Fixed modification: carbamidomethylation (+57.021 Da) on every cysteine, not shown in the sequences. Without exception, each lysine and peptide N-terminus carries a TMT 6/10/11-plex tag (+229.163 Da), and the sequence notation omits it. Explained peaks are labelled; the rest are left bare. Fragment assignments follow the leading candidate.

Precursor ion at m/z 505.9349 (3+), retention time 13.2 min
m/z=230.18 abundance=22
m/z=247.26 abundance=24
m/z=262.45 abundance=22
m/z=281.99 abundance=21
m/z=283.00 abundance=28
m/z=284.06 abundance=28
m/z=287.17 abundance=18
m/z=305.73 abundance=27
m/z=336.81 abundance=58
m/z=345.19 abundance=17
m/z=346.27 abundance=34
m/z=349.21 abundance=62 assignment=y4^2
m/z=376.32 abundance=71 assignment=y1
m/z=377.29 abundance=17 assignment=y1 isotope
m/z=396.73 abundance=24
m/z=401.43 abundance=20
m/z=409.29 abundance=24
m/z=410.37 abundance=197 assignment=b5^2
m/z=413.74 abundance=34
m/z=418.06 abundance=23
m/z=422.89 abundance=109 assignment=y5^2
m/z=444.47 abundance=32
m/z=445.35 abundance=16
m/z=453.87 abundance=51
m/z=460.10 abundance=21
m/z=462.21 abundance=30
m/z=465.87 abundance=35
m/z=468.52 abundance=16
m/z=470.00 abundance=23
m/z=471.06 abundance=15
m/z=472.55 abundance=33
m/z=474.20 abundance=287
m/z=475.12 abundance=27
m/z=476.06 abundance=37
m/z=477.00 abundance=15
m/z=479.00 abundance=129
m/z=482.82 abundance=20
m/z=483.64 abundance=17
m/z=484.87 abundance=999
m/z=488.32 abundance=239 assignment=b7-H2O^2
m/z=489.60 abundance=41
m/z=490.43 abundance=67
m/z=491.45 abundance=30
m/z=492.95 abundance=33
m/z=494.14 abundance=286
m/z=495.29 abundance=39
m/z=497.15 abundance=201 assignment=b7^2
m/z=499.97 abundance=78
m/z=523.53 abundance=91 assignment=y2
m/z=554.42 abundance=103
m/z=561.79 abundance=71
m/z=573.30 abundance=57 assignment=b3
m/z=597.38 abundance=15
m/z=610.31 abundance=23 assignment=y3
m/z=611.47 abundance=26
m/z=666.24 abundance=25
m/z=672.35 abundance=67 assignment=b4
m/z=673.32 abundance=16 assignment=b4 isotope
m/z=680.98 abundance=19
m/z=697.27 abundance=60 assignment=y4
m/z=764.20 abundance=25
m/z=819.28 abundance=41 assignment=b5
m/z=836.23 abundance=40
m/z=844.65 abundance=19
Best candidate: TNQVM[Oxidation]SSM[Oxidation]K (90%)
Calculated monoisotopic mass: 1514.7838 Da | Backbone bonds with an ion: 6 of 8 | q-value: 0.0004 | Order taken from the database: T1-Q3

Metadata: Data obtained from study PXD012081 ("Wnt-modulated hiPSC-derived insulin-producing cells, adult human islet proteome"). Organism(s): Homo sapiens. The sample: run type: fraction series; material: hiPSC-derived pancreatic endocrine cells and adult pancreatic islets (mixed in TMT pool); extract: basic pH reversed-phase peptide fraction. The peptides come from proteins digested with trypsin. Fragmentation was carried out by CID, with Orbitrap Fusion as the instrument. Fragment tolerance: 0.5 m/z.